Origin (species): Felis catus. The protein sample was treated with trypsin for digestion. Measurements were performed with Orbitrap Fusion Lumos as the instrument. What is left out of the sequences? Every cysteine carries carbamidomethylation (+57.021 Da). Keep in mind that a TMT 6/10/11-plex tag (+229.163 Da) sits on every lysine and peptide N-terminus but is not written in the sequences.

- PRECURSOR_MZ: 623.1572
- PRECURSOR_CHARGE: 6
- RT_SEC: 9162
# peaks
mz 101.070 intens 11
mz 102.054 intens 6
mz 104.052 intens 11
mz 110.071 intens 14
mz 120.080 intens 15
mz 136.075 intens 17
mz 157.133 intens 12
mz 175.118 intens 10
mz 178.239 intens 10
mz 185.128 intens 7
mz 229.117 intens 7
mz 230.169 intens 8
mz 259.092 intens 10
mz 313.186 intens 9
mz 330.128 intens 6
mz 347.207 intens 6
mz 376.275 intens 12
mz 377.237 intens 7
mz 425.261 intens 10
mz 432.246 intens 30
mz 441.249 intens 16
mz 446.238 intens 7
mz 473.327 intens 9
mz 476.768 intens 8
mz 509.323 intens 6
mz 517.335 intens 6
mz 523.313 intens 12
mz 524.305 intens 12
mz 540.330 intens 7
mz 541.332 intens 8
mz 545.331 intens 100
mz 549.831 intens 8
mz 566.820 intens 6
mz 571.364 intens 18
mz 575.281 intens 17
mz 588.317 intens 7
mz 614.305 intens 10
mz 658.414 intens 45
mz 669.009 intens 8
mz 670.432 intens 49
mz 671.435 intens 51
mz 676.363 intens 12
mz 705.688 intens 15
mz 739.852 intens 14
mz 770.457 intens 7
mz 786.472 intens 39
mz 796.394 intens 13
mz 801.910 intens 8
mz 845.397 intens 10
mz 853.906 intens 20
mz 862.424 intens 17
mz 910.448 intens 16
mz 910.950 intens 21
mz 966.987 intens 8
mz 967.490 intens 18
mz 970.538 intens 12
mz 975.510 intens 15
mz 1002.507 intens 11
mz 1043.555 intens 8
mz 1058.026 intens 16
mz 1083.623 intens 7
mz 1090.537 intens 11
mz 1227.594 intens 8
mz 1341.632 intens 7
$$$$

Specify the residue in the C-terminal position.
That is arginine (R).

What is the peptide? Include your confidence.
- MALIQMGSVEEAIQALIDLHNHDLGENHHLR - secure

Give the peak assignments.
mz,ion
101.070,imm(Q)
102.054,imm(E)
104.052,imm(M)
110.071,imm(H)
157.133,internal-AL-CO
175.118,y1+
185.128,internal-AL
229.117,internal-VE
230.169,tag ion
259.092,internal-EE
313.186,internal-AIQ
330.128,internal-EEA
425.261,y3+
432.246,b2+
517.335,a3+
545.331,b3+
614.305,y10++
658.414,b4+
676.363,y5+
739.852,y12++
786.472,b5+
796.394,y13++
845.397,y7-NH3+
853.906,y14++
862.424,y7+
910.448,y15++
910.950,y15++ M+1
966.987,y16++
967.490,y16++ M+1
975.510,y8+
1002.507,y17++
1043.555,b8-H2O+
1058.026,y18-NH3++
1090.537,y9+
1227.594,y10+
1341.632,y11+

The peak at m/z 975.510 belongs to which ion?
The peak at m/z 975.510 is the ion y8+, which here means the last 8 residues (LGENHHLR), charge 1+.

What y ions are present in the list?
y1, y3, y5, y7, y8, y9, y10, y11, y12, y13, y14, y15, y16 and y17.

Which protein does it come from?
Polypyrimidine tract-binding protein 1 (PTBP1, A0ABI8A5M5), residues 519 to 549.